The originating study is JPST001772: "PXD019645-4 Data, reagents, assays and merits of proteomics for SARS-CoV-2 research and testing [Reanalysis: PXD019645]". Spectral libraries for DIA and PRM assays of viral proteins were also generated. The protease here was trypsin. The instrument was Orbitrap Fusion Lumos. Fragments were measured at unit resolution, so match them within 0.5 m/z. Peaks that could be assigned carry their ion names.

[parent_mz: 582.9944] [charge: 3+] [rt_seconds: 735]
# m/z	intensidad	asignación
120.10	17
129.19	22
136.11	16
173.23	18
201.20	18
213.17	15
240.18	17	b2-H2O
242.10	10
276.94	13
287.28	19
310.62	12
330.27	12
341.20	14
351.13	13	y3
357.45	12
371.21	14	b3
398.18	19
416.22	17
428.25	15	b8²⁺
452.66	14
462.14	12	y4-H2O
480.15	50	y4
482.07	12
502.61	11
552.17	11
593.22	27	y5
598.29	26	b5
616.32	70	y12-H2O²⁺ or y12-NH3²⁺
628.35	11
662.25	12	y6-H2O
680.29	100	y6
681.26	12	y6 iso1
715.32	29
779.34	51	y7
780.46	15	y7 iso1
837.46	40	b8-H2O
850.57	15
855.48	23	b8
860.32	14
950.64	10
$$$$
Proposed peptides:
#1 EKIQVLGSLVSLEM[+15.9949]GK, 98%
Chemical formula: C76H135N19O25S | Precursor mass error: +0.9 ppm | Share of listed intensity explained: 58% | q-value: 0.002 | Residues the ladder does not order: E1-I3, Q4-V5, L6-S8, M14-K16